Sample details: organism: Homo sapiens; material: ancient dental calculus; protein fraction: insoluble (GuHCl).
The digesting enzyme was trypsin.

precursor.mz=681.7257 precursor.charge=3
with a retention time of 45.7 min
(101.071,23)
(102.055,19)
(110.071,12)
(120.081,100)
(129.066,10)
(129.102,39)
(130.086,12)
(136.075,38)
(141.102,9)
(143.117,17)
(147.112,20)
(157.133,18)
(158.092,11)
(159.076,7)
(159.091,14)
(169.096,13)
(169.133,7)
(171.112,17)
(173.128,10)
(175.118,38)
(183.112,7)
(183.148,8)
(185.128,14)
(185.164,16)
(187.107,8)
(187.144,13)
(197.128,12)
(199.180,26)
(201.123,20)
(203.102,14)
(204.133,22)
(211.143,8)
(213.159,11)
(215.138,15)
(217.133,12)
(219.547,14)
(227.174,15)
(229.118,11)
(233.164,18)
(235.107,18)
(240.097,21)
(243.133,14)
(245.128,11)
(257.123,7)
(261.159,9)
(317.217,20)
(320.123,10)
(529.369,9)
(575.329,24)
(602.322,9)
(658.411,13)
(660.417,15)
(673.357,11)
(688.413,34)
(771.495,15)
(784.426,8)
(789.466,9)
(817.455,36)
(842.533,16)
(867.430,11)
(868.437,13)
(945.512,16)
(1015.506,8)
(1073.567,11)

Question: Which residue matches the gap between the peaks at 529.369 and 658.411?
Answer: The step is 129.042; glutamate (E) has residue mass 129.043 and matches it.

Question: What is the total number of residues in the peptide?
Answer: Length: 18 residues.

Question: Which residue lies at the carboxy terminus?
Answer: K, that is, lysine.

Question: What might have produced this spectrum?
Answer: RLFTGLEQQQALELVLGK [0.99]

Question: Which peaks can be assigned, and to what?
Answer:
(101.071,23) [immonium Q]
(102.055,19) [immonium E]
(110.071,12) [n/a]
(120.081,100) [immonium F]
(129.066,10) [n/a]
(129.102,39) [y1-H2O]
(130.086,12) [y1-NH3]
(136.075,38) [n/a]
(141.102,9) [n/a]
(143.117,17) [n/a]
(147.112,20) [y1]
(157.133,18) [n/a]
(158.092,11) [n/a]
(159.076,7) [n/a]
(159.091,14) [n/a]
(169.096,13) [n/a]
(169.133,7) [n/a]
(171.112,17) [n/a]
(173.128,10) [n/a]
(175.118,38) [n/a]
(183.112,7) [n/a]
(183.148,8) [n/a]
(185.128,14) [n/a]
(185.164,16) [n/a]
(187.107,8) [y2-NH3]
(187.144,13) [n/a]
(197.128,12) [n/a]
(199.180,26) [n/a]
(201.123,20) [n/a]
(203.102,14) [n/a]
(204.133,22) [y2]
(211.143,8) [n/a]
(213.159,11) [n/a]
(215.138,15) [n/a]
(217.133,12) [n/a]
(219.547,14) [n/a]
(227.174,15) [n/a]
(229.118,11) [n/a]
(233.164,18) [n/a]
(235.107,18) [n/a]
(240.097,21) [n/a]
(243.133,14) [n/a]
(245.128,11) [n/a]
(257.123,7) [n/a]
(261.159,9) [n/a]
(317.217,20) [y3]
(320.123,10) [n/a]
(529.369,9) [y5]
(575.329,24) [b5]
(602.322,9) [n/a]
(658.411,13) [y6]
(660.417,15) [a6]
(673.357,11) [n/a]
(688.413,34) [b6]
(771.495,15) [y7]
(784.426,8) [n/a]
(789.466,9) [n/a]
(817.455,36) [b7]
(842.533,16) [y8]
(867.430,11) [n/a]
(868.437,13) [n/a]
(945.512,16) [b8]
(1015.506,8) [n/a]
(1073.567,11) [b9]

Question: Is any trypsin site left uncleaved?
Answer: 1: after R1.

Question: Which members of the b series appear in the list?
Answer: b5, b6, b7, b8 and b9.

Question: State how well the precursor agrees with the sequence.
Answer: By calculation the m/z is 681.7248, which means an error of +1.4 ppm.

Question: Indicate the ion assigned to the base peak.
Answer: The peak at m/z 120.081 is immonium F: the immonium ion of phenylalanine.